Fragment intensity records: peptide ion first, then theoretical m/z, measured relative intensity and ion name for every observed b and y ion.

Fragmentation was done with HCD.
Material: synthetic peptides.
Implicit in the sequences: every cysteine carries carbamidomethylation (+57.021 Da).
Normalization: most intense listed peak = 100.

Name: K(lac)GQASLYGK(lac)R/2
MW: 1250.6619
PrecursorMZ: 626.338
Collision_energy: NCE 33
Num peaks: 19
175.12 25 y1
258.14 38 b2
329.18 1 b6(2+)
375.24 4 y2
386.20 59 b3
432.26 41 y3
439.22 3 b8(2+)
457.24 11 b4
539.28 3 b9(2+)
544.27 2 b5
595.32 58 y4
657.36 1 b6
708.40 36 y5
795.44 100 y6
820.42 1 b7
866.47 94 y7
994.53 42 y8
1051.55 78 y9
1077.56 1 b9

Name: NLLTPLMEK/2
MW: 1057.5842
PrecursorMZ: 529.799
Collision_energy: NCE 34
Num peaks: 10
147.11 16 y1
228.13 45 b2
276.16 9 y2
309.17 6 y5(2+)
341.22 23 b3
407.20 27 y3
520.28 6 y4
617.33 100 y5
718.38 57 y6
831.46 83 y7

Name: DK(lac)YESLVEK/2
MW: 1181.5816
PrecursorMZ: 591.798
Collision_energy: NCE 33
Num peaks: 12
147.11 16 y1
276.16 23 y2
316.15 48 b2
375.22 20 y3
479.21 11 b3
488.31 7 y4
534.28 4 y8(2+)
575.34 26 y5
608.26 2 b4
704.38 38 y6
808.37 1 b6
867.45 100 y7

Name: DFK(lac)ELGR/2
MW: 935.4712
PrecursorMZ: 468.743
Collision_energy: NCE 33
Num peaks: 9
175.12 25 y1
232.14 26 y2
263.10 5 b2
337.70 13 y5(2+)
345.22 44 y3
411.23 4 y6(2+)
463.22 15 b3
474.27 95 y4
674.38 100 y5

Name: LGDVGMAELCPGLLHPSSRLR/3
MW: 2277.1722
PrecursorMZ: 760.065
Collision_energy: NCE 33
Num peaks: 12
171.11 16 b2
175.12 28 y1
286.14 81 b3
358.21 77 y6(2+)
385.21 100 b4
442.23 20 b5
573.27 33 b6
644.31 48 b7
773.35 81 b8
874.43 21 b17(2+)
886.43 27 b9
1046.46 54 b10

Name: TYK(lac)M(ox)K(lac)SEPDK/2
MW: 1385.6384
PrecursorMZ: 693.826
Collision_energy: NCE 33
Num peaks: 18
147.11 21 y1
262.14 16 y2
265.12 17 b2
359.19 100 y3
461.71 2 y7(2+)
465.23 26 b3
488.24 13 y4
561.77 35 y8(2+)
575.27 34 y5
612.27 6 b4
643.30 9 y9(2+)
775.38 43 y6
812.39 2 b5
899.42 1 b6
922.42 50 y7
1028.46 1 b7
1122.53 60 y8
1285.60 3 y9

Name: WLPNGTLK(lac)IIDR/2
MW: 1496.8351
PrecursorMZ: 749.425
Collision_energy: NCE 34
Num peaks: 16
175.12 33 y1
290.15 8 y2
300.17 51 b2
403.23 16 y3
415.26 1 y6(2+)
516.31 21 y4
599.84 30 y10(2+)
656.39 1 y11(2+)
716.43 27 y5
829.51 22 y6
930.56 10 y7
987.58 43 y8
1095.62 1 b9
1101.63 39 y9
1198.68 100 y10
1311.76 3 y11